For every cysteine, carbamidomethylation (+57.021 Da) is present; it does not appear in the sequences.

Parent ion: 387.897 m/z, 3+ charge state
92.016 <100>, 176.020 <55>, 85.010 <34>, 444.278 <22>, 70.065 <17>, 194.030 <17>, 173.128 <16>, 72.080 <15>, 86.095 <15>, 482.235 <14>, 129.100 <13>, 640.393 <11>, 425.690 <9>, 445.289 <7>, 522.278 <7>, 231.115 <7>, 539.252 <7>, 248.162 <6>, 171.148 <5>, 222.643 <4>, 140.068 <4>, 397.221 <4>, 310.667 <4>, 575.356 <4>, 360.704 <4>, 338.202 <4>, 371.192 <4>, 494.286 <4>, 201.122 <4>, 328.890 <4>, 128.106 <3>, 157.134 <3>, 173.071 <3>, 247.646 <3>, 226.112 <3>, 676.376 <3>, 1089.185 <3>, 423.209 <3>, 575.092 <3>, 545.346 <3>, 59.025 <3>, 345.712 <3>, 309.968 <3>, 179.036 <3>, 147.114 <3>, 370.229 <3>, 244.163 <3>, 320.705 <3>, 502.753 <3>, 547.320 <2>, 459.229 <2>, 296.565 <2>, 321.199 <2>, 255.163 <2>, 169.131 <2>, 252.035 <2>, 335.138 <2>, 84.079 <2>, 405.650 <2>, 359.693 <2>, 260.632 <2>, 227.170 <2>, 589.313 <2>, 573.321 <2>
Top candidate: K(carb)HNVPVPVTK
ID confidence: 35%
Measured neutral mass: 1160.669 Da
Annotation: imm. P 70.065, imm. V 72.080, y1 147.114, y4²⁺ 222.643, y2 248.162, y6²⁺ 320.705, b3 423.209, y4 444.278, a4 494.286, b4 522.278, y6 640.393

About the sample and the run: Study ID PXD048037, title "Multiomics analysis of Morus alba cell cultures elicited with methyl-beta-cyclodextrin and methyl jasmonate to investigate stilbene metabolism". Organism(s): Morus alba. Sample conditions: material: suspension culture cells; extract: total protein, phenol extraction, tryptic digest. Protein digestion was performed with trypsin. Spectra from 6550 iFunnel Q-TOF LC/MS, fragmentation method CID.